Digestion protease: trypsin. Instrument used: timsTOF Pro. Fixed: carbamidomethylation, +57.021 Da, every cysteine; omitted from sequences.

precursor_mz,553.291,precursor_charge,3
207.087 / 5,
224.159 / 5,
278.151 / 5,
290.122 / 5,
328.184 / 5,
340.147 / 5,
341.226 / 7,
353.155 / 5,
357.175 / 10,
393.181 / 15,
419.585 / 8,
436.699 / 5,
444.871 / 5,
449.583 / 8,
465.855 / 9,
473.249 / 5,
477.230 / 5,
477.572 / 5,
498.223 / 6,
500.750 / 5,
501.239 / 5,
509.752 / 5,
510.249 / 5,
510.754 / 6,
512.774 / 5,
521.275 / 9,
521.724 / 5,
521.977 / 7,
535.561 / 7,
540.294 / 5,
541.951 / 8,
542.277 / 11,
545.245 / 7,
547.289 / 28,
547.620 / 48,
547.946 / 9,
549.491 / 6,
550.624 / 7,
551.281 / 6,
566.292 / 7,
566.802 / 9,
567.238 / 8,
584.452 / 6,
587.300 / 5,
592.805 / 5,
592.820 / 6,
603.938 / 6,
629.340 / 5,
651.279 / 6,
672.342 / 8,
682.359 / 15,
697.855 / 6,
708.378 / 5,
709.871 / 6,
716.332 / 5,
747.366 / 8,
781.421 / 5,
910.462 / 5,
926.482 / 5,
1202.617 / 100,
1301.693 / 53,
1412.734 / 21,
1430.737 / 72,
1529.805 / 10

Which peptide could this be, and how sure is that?
QVEVALRPEDKDMK
Estimated confidence: almost certain, 99%

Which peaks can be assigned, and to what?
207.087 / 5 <none>,
224.159 / 5 <none>,
278.151 / 5 <y2>,
290.122 / 5 <none>,
328.184 / 5 <internal VEV>,
340.147 / 5 <b3-NH3>,
341.226 / 7 <none>,
353.155 / 5 <none>,
357.175 / 10 <b3>,
393.181 / 15 <y3>,
419.585 / 8 <none>,
436.699 / 5 <none>,
444.871 / 5 <none>,
449.583 / 8 <none>,
465.855 / 9 <none>,
473.249 / 5 <none>,
477.230 / 5 <none>,
477.572 / 5 <none>,
498.223 / 6 <none>,
500.750 / 5 <y8-H2O²⁺>,
501.239 / 5 <y8-NH3²⁺>,
509.752 / 5 <y8²⁺>,
510.249 / 5 <b5-NH3>,
510.754 / 6 <none>,
512.774 / 5 <none>,
521.275 / 9 <y4>,
521.724 / 5 <none>,
521.977 / 7 <none>,
535.561 / 7 <none>,
540.294 / 5 <none>,
541.951 / 8 <none>,
542.277 / 11 <none>,
545.245 / 7 <none>,
547.289 / 28 <precursor-H2O³⁺>,
547.620 / 48 <precursor-NH3³⁺>,
547.946 / 9 <none>,
549.491 / 6 <none>,
550.624 / 7 <none>,
551.281 / 6 <none>,
566.292 / 7 <y9²⁺>,
566.802 / 9 <none>,
567.238 / 8 <none>,
584.452 / 6 <none>,
587.300 / 5 <none>,
592.805 / 5 <y10-H2O²⁺>,
592.820 / 6 <none>,
603.938 / 6 <none>,
629.340 / 5 <none>,
651.279 / 6 <none>,
672.342 / 8 <none>,
682.359 / 15 <b12-NH3²⁺>,
697.855 / 6 <none>,
708.378 / 5 <none>,
709.871 / 6 <none>,
716.332 / 5 <none>,
747.366 / 8 <b13-H2O²⁺>,
781.421 / 5 <none>,
910.462 / 5 <none>,
926.482 / 5 <none>,
1202.617 / 100 <y10>,
1301.693 / 53 <y11>,
1412.734 / 21 <y12-H2O>,
1430.737 / 72 <y12>,
1529.805 / 10 <y13>

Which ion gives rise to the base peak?
The peak at m/z 1202.617 is assigned to y10, which represents the last 10 residues (ALRPEDKDMK), charge 1+.

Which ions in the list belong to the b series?
b3.